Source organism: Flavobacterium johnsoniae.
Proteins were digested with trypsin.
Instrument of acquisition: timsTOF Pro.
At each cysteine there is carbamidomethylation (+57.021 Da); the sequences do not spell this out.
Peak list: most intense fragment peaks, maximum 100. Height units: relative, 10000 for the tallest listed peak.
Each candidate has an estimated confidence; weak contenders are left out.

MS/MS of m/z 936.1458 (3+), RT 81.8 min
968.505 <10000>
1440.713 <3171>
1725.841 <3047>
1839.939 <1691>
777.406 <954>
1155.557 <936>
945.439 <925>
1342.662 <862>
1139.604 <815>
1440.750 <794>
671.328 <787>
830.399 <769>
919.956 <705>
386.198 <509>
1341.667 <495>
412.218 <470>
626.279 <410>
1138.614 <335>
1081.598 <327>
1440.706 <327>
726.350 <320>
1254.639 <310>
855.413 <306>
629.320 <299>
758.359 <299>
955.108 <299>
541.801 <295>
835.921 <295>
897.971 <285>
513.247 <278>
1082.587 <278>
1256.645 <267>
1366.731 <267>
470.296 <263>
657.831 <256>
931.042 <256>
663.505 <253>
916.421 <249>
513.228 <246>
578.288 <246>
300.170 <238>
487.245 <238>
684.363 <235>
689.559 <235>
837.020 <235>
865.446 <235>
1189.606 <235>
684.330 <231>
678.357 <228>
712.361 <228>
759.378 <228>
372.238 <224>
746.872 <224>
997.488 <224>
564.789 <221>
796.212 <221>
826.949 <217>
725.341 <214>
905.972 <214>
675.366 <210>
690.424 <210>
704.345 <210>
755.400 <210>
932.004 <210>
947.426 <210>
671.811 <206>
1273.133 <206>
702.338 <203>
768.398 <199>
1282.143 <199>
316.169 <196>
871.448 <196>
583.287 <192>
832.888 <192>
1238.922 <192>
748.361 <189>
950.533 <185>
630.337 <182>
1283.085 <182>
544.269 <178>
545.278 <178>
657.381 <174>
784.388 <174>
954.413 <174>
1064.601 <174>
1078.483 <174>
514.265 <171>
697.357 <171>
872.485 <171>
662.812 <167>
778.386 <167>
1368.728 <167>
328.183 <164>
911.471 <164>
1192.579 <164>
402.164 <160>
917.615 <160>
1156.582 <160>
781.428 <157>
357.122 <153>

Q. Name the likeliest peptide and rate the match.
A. {"GTASLNGTQDPLWVLDGLPLEGNDVPK": 0.99}

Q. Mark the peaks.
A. y6 = 629.32 | y7 = 758.36 | y8 = 871.45 | y9 = 968.51 | y10 = 1081.60 | y11 = 1138.61 | y13 = 1366.73 | b6 = 544.27 | b8 = 702.34 | b9 = 830.40 | b10 = 945.44 | b12 = 1155.56 | b13 = 1341.67 | b14 = 1440.71 | b17 = 1725.84 | b5-H2O = 412.22 | b7-H2O = 583.29 | b8-H2O = 684.33 | int. LW = 300.17 | int. GTQD = 402.16 | int. WVLD = 514.27 | int. PLEGND = 626.28

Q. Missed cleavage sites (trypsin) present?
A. There are none.